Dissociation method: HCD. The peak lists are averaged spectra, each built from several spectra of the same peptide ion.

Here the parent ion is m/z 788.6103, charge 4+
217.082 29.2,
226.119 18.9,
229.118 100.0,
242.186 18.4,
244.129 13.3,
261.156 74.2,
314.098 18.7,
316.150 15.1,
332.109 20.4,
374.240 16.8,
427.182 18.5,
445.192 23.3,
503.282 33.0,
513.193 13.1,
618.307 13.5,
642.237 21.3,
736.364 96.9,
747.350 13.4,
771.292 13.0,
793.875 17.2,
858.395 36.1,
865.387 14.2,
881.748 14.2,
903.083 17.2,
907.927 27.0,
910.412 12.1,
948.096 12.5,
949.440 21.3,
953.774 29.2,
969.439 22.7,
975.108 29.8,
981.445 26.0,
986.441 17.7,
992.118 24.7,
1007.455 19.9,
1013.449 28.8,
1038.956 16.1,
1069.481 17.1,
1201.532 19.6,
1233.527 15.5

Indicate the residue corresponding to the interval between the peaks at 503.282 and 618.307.
The peaks are 115.025 apart, matching aspartate (D) with residue mass 115.027.

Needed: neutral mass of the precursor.
The expression (m/z − 1.00728) × 4 evaluates to 3150.412 Da.

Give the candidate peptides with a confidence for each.
1. LDSELKNM[+15.9949]QDM[+15.9949]VEDYRNKYEDEINK [almost certain, 99%]

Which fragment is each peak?
217.082 → int. SE
229.118 → b2
242.186 → int. LK
244.129 → y2-NH3
261.156 → y2
314.098 → int. DSE-H2O
316.150 → b3
332.109 → int. DSE
374.240 → y3
427.182 → b4-H2O
445.192 → b4
503.282 → y4
618.307 → y5
736.364 → y11++
747.350 → y6
793.875 → y12++
858.395 → y13++
865.387 → y20+++
903.083 → y21+++
907.927 → y14++
910.412 → y7
949.440 → y15-CH4SO++
975.108 → y23+++
981.445 → y15++
1013.449 → y24+++
1038.956 → y16++
1201.532 → y19-CH4SO++
1233.527 → y19++

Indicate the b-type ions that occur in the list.
b2, b3 and b4.

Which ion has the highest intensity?
The ion b2 accounts for m/z 229.118: the first 2 residues (LD), charge 1+.

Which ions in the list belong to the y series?
y2, y3, y4, y5, y6, y7, y11, y12, y13, y14, y15, y16, y19, y20, y21, y23 and y24.